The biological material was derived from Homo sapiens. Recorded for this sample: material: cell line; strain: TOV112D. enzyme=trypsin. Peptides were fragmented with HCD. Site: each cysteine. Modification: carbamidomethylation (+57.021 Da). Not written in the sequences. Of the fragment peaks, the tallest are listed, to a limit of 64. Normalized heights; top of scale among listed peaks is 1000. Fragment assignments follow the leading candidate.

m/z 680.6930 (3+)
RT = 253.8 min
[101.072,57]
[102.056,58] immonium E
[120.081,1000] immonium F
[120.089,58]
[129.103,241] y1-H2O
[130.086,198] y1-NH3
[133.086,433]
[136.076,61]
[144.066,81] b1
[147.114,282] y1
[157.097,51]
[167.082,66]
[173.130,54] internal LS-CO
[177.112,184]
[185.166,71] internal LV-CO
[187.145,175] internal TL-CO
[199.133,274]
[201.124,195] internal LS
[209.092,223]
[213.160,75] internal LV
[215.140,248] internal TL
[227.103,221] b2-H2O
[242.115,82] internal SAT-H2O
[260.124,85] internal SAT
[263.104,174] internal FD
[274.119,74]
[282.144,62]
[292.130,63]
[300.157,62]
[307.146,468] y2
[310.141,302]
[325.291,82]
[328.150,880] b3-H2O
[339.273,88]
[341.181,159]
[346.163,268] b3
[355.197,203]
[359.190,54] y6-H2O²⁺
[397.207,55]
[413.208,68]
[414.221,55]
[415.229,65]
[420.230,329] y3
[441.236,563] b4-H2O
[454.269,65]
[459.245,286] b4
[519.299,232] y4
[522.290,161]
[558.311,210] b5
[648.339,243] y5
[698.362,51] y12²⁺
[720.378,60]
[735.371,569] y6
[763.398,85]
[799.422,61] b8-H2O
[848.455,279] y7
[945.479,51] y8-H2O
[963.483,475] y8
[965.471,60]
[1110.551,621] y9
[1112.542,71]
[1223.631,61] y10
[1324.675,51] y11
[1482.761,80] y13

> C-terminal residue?
Residue: lysine (K).

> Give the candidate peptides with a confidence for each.
[+42.0106]-TTTLVSATIFDLSEVLCK
Confidence: 99%